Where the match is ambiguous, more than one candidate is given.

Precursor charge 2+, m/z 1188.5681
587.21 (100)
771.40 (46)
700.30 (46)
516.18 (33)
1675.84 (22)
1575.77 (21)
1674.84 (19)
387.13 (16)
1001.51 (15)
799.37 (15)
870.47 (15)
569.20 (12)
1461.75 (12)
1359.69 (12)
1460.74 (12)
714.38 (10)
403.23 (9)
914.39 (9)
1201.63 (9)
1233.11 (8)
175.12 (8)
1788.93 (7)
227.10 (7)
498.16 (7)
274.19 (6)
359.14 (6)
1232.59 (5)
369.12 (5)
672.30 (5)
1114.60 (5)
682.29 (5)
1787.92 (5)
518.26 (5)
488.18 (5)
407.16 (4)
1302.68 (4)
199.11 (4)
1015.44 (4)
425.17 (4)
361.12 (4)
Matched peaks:
| m/z | ion |
|---|---|
| 175.12 | y1 +R |
| 274.19 | y2 +V |
| 403.23 | y3 +E |
| 518.26 | y4 +D |
| 714.38 | y6 +PV |
| 771.40 | y7 +G |
| 870.47 | y8 +V |
| 1001.51 | y9 +M |
| 1114.60 | y10 +L |
| 1201.63 | y11 +S |
| 1302.68 | y12 +T |
| 1359.69 | y13 +G |
| 1460.74 | y14 +T |
| 1575.77 | y15 +D |
| 1674.84 | y16 +V |
| 1787.92 | y17 +I |
| 361.12 | a3 |
| 1461.75 | y14 isotope |
| 1675.84 | y16 isotope |
| 1788.93 | y17 isotope |
Likeliest peptide: [+42.0106]-EGC[+57.0215]EAIVDTGTSLMVGPVDEVR 0.90
Modifications: acetylation on the N-terminus and carbamidomethylation on C3
Chemical formula: C98H162N26O38S2
Mass error: +9.7 ppm
Share of listed intensity explained: 45%
Bond coverage: 16 of 21
Source protein: Cathepsin D (CTSD, P07339)
Species: Homo sapiens
Residues the ladder does not order: E1-A5, P17-V18

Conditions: Sample origin: Homo sapiens. The proteins were cleaved with trypsin. Acquired with HCD fragmentation.